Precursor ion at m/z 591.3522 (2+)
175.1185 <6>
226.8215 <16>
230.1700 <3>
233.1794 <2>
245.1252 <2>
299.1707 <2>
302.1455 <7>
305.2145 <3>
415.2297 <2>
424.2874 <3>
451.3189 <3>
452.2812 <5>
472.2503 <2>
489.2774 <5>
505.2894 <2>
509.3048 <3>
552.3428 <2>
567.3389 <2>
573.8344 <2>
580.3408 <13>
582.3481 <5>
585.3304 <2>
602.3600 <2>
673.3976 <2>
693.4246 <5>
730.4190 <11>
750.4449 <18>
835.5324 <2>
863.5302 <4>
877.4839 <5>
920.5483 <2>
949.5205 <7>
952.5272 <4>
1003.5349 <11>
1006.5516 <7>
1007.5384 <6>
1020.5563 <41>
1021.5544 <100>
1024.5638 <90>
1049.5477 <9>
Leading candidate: [TMTpro]-FGAIGIGSR [almost certain, 99%]
Modified residues: a TMTpro tag on the N-terminus | Theoretical neutral mass: 1180.6889 Da | Precursor error: +0.8 ppm | Share of listed intensity explained: 26% | Backbone bonds with an ion: 8 of 8 | Measured neutral mass: 1180.690 Da | Order not shown by the fragments: none
Fragment matches: 175.1185 y1, 245.1252 y2-NH3, 299.1707 GAIG internal, 302.1455 y3-NH3, 305.2145 intact tag, 415.2297 y4-NH3, 424.2874 a1, 452.2812 b1, 472.2503 y5-NH3, 489.2774 y5, 509.3048 b2, 552.3428 a3, 580.3408 b3, 582.3481 precursor-H2O 2+, 585.3304 y6-NH3, 602.3600 y6, 673.3976 y7, 693.4246 b4, 730.4190 y8, 750.4449 b5, 835.5324 a6, 863.5302 b6, 920.5483 b7

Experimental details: Digest: trypsin. Tandem mass spectra were obtained on Orbitrap Fusion Lumos.